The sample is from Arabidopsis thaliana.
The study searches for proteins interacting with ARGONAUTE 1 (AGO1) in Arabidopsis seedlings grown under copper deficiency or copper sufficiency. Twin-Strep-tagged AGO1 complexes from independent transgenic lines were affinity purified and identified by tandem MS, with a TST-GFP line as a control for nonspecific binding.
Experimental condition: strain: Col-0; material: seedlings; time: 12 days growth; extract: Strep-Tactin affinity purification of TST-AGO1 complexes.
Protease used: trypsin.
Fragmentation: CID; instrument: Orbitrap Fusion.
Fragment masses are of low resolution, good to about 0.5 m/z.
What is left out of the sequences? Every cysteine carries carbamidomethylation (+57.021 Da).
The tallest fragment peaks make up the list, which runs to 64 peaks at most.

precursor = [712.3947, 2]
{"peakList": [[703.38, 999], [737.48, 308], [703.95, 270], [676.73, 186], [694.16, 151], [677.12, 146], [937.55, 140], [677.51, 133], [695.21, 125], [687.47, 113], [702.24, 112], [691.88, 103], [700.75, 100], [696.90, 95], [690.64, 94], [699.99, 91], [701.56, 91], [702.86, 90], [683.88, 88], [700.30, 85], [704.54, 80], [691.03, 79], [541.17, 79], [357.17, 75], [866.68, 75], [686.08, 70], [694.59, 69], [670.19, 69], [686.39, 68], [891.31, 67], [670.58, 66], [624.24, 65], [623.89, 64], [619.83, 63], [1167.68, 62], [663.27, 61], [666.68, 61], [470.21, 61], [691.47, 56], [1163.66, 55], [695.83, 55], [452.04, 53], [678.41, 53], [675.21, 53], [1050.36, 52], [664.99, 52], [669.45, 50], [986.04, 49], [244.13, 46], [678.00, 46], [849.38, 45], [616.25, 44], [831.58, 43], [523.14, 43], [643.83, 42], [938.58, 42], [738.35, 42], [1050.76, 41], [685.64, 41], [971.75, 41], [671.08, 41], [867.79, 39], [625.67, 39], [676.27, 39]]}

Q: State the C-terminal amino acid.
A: K, lysine.

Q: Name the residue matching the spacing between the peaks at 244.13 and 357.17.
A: Observed difference: 113.04. Matching residue: leucine or isoleucine (L/I). Residue mass: 113.08.

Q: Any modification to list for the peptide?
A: Negative.

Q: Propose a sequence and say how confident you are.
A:
1. QQTEAEPLGLLPK [0.99]

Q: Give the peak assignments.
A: y2 244.13, y3 357.17, b5-NH3 541.17, b6-NH3 670.19, b6 687.47, p-H2O(2+) 703.38, y7 737.48, y7 iso1 738.35, y9 937.55, y9 iso1 938.58, b11-NH3 1163.66, y11 1167.68

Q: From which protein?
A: Kinesin-like protein KIN-13A (KIN13A, Q940B8), residues 171 to 183 (other genes whose proteins hold it: 1).